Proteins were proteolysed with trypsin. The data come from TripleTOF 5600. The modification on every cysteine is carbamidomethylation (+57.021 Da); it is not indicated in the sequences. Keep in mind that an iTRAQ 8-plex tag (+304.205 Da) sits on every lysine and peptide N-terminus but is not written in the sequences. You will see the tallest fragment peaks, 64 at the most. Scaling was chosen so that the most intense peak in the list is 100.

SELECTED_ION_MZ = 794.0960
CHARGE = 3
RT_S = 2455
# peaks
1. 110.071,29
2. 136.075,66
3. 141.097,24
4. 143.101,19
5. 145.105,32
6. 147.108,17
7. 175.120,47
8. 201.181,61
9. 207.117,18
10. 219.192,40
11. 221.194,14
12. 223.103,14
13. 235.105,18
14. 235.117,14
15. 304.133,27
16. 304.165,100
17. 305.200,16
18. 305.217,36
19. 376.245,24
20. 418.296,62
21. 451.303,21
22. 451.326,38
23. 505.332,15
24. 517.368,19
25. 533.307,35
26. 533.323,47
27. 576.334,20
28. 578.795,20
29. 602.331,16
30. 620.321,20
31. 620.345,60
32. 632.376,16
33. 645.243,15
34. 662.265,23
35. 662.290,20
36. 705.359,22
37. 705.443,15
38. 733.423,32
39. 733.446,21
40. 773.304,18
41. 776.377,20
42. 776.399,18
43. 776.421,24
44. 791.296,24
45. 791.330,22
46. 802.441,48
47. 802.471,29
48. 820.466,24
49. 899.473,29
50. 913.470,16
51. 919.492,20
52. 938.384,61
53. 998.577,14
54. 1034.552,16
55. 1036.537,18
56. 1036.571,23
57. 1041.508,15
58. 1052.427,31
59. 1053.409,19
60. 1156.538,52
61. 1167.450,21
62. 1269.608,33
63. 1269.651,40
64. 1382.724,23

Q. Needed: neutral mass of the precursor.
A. It is 2379.266 Da, since (m/z − 1.00728) × 3 gives that value.

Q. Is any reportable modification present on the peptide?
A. No reportable modification.

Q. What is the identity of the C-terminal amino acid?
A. Residue: lysine (K).

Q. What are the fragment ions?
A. 110.071 -> immonium H, 376.245 -> b(1), 451.326 -> y(1), 576.334 -> b(3), 705.359 -> b(4), 776.399 -> b(5), 899.473 -> b(13)-17(2+), 913.470 -> b(6), 998.577 -> y(5), 1041.508 -> b(7), 1156.538 -> b(8), 1269.651 -> b(9), 1382.724 -> b(10)

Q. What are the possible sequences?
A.
1) AAEEAHQDLLVWFDK (99%)

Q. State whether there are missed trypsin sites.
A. No missed cleavages.

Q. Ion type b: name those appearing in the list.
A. b1, b3, b4, b5, b6, b7, b8, b9 and b10.